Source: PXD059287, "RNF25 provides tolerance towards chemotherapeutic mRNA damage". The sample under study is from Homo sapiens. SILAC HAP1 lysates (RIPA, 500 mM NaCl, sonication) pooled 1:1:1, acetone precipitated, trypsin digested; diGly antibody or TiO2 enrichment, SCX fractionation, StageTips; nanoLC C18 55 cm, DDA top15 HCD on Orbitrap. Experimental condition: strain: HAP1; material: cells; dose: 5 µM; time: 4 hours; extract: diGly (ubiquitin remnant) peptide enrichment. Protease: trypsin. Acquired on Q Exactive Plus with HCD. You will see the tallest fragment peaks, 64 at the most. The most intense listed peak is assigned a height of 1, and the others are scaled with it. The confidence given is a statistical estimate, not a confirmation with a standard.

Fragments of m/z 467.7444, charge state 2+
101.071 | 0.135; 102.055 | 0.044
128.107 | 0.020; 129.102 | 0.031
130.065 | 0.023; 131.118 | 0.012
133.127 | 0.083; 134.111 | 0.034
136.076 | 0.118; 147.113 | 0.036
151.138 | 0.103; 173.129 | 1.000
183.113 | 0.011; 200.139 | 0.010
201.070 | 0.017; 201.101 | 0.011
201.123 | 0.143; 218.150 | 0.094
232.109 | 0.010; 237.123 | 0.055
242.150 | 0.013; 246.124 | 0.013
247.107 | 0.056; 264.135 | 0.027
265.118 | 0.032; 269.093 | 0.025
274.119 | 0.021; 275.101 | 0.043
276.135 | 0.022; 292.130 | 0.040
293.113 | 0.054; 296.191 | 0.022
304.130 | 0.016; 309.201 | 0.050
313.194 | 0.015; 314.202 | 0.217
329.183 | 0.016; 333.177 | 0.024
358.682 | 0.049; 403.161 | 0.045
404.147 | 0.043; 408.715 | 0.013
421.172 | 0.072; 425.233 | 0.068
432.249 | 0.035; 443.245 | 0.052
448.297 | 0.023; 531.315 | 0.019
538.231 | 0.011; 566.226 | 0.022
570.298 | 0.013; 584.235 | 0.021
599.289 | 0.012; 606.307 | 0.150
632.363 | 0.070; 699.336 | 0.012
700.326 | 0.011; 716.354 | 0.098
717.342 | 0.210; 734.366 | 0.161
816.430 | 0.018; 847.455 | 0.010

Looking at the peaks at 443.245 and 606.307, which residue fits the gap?
A difference of 163.062 is observed; it matches tyrosine (Y), residue mass 163.063.

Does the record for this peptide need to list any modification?
Yes, the peptide is modified: a SILAC label on K7.

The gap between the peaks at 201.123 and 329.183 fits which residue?
Gap: 128.060 | Match: glutamine (Q) | Residue mass: 128.059

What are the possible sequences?
#1 SLQYEYK[Label:2H(4)] - 0.99

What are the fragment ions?
173.129 → a(2)
314.202 → y(2)
717.342 → y(5)-NH3
734.366 → y(5)
606.307 → y(4)
201.123 → b(2)
101.071 → imm(Q)
136.076 → imm(Y)
151.138 → y(1)
716.354 → y(5)-H2O
133.127 → y(1)-H2O
421.172 → int. QYE
425.233 → y(3)-H2O
293.113 → int. YE
443.245 → y(3)
358.682 → y(5)-H2O++
403.161 → int. QYE-H2O
102.055 → imm(E)
275.101 → int. YE-H2O
292.130 → int. QY
134.111 → y(1)-NH3
265.118 → int. YE-CO
264.135 → int. QY-CO
296.191 → y(2)-H2O
584.235 → int. QYEY
329.183 → b(3)
242.150 → int. LQ
183.113 → b(2)-H2O
847.455 → y(6)